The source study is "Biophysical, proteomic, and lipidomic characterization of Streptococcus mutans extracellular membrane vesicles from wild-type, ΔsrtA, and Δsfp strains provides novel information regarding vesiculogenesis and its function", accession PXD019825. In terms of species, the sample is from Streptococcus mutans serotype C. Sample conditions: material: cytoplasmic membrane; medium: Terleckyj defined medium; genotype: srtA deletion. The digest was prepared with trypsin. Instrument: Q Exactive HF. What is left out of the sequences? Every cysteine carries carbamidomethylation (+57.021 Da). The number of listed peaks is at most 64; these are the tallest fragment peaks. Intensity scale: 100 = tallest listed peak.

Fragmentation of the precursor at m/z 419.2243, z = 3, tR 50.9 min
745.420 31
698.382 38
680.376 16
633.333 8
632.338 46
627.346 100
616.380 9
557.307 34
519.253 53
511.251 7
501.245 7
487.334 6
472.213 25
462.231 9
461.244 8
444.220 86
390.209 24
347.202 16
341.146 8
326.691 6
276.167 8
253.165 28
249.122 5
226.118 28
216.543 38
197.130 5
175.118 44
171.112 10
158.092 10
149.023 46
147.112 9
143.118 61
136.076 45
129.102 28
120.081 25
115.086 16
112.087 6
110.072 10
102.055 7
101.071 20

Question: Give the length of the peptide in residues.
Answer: 11 amino acid residues.

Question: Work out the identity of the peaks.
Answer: y(1) +R (175.118), y(2) +T (276.167), y(3) +N (390.209), y(4) +E (519.253), y(5) +I (632.338), y(6) +I (745.420), b(2) +GI (171.112), b(5) +DPQ (511.251), y(1)-NH3 (158.092), y(4)-H2O (501.245), a(2) (143.118), internal DPQ (341.146), immonium Q (101.071), immonium E (102.055), immonium R-NH3 (112.087)

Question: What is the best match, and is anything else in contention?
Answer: GIDPQIIENTR
Probability correct: 99%

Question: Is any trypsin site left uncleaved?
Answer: None present.

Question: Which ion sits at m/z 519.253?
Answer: Assignment for m/z 519.253: y(4), i.e. the last 4 residues (ENTR), charge 1+.

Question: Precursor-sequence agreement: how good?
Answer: The calculated m/z comes out at 419.2262, for an error of -4.6 ppm.

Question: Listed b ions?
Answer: b2 and b5.